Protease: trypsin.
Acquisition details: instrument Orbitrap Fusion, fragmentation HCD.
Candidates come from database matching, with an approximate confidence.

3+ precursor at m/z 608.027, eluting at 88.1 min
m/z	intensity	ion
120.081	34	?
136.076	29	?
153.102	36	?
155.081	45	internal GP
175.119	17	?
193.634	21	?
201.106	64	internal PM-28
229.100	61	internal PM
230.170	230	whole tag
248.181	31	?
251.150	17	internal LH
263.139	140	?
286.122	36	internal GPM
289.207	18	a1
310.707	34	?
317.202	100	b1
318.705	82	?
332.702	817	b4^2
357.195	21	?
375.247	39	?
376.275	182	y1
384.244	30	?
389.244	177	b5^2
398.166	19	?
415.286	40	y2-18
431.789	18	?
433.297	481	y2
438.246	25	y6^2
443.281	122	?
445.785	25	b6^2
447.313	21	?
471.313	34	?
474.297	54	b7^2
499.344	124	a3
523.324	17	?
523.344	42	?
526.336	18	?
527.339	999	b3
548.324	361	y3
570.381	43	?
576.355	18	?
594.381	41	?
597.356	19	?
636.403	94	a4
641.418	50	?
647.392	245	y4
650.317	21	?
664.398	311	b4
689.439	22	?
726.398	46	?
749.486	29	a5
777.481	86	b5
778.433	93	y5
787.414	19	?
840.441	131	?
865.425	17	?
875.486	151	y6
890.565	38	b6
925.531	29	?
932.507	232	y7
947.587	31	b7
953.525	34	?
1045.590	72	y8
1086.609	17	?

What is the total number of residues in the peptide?
The peptide is 13 residues long.

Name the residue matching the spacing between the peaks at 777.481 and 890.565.
The two peaks differ by 113.084; this matches leucine or isoleucine (L/I), residue mass 113.084.

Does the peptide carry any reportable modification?
Yes, it bears a TMT 6/10/11-plex tag on the N-terminus and a TMT 6/10/11-plex tag on K13.

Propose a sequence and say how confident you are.
1. [TMT6plex]-SPLHLLGPMVDGK[TMT6plex]	very high